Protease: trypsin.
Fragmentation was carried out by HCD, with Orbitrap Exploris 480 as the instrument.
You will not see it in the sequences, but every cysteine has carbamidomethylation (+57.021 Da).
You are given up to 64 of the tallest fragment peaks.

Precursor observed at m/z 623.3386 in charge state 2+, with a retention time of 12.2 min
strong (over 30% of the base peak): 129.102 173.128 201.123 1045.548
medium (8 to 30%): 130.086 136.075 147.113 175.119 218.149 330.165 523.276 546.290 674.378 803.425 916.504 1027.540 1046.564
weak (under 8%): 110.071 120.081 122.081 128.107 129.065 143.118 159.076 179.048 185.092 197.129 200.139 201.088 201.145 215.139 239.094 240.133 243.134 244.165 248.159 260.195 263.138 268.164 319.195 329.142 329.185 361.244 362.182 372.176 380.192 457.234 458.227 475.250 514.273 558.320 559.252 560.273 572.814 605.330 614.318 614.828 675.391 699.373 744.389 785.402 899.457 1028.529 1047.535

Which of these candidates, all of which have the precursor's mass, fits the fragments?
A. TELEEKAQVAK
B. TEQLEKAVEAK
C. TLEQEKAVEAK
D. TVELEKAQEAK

It's D: TVELEKAQEAK. Matched b and y ions: 4 for A, 4 for B, 5 for C and 13 for D.

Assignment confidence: confident, 99%
Matched peaks:
173.128  a2
129.102  y1-H2O
201.123  b2
1045.548  y9
147.113  y1
803.425  y7
218.149  y2
916.504  y8
546.290  y5
330.165  b3
130.086  y1-NH3
674.378  y6
523.276  y9++
1027.540  y9-H2O
215.139  internal EL-CO
514.273  y9-H2O++
572.814  y10++
1028.529  b9
243.134  internal EL
475.250  y4
614.828  prec-NH3++
201.088  internal EA
457.234  y4-H2O
329.142  internal AQE
329.185  y3-H2O
372.176  internal ELE
458.227  y4-NH3
200.139  y2-H2O